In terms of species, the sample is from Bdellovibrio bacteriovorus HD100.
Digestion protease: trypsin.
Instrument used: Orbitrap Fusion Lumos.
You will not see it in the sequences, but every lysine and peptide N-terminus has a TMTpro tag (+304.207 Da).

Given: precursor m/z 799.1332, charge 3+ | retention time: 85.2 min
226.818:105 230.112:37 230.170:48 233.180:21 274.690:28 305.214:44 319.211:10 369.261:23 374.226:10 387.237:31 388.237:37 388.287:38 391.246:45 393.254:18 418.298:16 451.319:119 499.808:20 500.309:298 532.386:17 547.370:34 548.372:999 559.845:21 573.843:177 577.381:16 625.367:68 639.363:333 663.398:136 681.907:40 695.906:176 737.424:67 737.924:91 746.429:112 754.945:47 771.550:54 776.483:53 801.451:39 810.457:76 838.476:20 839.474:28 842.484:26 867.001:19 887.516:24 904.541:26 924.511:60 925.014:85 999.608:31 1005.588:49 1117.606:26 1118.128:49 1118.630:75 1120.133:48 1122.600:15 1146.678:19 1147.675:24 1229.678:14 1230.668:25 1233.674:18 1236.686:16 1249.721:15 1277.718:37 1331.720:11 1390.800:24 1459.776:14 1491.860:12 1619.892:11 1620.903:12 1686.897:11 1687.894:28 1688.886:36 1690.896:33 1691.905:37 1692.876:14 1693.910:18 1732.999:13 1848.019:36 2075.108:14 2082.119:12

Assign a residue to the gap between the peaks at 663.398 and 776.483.
Spacing 113.085 -> leucine or isoleucine (L/I), residue mass 113.084.

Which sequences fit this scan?
* KFDFMITQLDPK	very high, 99%

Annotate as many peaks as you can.
451.319 -> y1 | 548.372 -> y2 | 274.690 -> y2++ | 663.398 -> y3 | 776.483 -> y4 | 904.541 -> y5 | 1005.588 -> y6 | 559.845 -> y7++ | 1249.721 -> y8 | 369.261 -> b1++ | 999.608 -> b3 | 500.309 -> b3++ | 1146.678 -> b4 | 573.843 -> b4++ | 1277.718 -> b5 | 639.363 -> b5++ | 1390.800 -> b6 | 695.906 -> b6++ | 1491.860 -> b7 | 746.429 -> b7++ | 810.457 -> b8++ | 1732.999 -> b9 | 867.001 -> b9++ | 1848.019 -> b10 | 924.511 -> b10++ | 887.516 -> y5-NH3 | 737.424 -> b7-H2O++ | 801.451 -> b8-H2O++ | 230.112 -> int. TQ | 305.214 -> tag ion | 737.924 -> b7-H2O++ isotope | 925.014 -> b10++ isotope | 1147.675 -> b4 isotope

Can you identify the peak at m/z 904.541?
Peak at m/z 904.541, assigned y5: the last 5 residues (QLDPK), charge 1+.

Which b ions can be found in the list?
b1, b3, b4, b5, b6, b7, b8, b9 and b10.